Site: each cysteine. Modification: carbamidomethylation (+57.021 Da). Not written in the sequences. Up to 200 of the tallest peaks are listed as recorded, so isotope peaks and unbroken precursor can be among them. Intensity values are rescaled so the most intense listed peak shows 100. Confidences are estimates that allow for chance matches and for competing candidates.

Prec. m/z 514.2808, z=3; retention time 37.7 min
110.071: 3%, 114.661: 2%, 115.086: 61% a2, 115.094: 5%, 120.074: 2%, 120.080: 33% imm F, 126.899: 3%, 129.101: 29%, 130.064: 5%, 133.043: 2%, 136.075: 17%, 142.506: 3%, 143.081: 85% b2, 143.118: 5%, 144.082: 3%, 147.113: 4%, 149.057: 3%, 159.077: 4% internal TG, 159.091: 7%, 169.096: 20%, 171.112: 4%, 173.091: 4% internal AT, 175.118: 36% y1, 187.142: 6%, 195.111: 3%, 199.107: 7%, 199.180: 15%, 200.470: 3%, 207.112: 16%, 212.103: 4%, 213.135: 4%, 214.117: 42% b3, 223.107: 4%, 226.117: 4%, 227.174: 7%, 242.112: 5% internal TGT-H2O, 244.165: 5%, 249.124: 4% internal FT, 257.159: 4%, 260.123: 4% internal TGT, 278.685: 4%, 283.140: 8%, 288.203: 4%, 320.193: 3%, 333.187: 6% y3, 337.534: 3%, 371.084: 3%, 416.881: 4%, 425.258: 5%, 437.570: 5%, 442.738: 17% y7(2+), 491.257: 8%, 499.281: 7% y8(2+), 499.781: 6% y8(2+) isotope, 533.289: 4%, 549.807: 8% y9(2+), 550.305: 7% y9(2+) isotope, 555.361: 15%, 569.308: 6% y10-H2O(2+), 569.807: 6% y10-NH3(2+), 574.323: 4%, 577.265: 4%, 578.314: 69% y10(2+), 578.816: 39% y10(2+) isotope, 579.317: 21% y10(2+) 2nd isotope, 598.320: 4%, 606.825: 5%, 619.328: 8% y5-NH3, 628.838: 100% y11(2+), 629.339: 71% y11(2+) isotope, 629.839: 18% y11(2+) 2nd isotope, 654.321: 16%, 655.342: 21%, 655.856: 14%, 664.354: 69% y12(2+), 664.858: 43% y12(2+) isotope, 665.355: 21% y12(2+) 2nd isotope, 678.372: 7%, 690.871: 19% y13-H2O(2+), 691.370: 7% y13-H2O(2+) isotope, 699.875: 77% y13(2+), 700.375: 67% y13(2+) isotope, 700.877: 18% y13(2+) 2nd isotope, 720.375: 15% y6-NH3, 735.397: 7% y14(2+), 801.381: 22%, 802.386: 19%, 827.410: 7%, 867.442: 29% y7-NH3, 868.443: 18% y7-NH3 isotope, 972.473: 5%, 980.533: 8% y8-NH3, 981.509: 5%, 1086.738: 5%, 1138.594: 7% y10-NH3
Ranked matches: {"AAAATGTIFTFRSAR": "near certain"}
Modifications: none
Elemental formula: C68H109N21O20
Error: +3.1 ppm
Protein match: Plasma serine protease inhibitor (SERPINA5, P05154)
Organism: Homo sapiens
Neutral mass: 1539.821 Da

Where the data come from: Organism(s): Homo sapiens. Sample conditions: material: urine; method: MStern blot, Q Exactive, 75 min gradient, DDA. enzyme=trypsin. Fragmentation technique: HCD.